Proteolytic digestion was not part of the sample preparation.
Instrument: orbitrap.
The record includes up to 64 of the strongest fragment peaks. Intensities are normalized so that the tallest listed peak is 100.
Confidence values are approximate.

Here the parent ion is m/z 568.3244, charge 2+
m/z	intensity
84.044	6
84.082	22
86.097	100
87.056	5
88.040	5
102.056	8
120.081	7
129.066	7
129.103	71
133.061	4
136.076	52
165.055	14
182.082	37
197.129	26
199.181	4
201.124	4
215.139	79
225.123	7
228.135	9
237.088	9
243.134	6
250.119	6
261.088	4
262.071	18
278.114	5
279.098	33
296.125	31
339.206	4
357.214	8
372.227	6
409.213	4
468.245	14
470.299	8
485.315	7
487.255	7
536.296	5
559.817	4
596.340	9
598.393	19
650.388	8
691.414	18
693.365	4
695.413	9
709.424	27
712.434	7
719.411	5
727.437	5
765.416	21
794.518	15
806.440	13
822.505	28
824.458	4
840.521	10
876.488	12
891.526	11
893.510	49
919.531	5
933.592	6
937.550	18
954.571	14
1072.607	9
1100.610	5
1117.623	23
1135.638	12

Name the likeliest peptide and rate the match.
{"EIKDKLLNY": 0.99}

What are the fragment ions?
84.044,Imm-E-H2O
84.082,Imm-K-NH3
86.097,Imm-L/I
87.056,Imm-N
88.040,Imm-D
102.056,a1
136.076,Imm-Y
182.082,y1
215.139,a2
225.123,b2-H2O
228.135,int. LN
243.134,b2
278.114,y2-H2O
279.098,y2-NH3
296.125,y2
357.214,int. IKD
372.227,int. KDK
409.213,y3
468.245,b4-H2O
470.299,int. DKLL
596.340,b5-H2O
650.388,y5
709.424,b6-H2O
727.437,b6
765.416,y6
822.505,b7-H2O
840.521,b7
876.488,y7-NH3
893.510,y7
954.571,b8
1135.638,parent

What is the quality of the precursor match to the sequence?
+5.1 ppm, based on a calculated m/z of 568.3215.

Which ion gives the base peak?
m/z 86.097 is identified as Imm-L/I, representing the immonium ion of leucine or isoleucine.

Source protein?
NAD-capped RNA hydrolase NUDT12 (NUDT12, Q9BQG2), residues 204 to 212.

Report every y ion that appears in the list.
y1, y2, y3, y5, y6 and y7.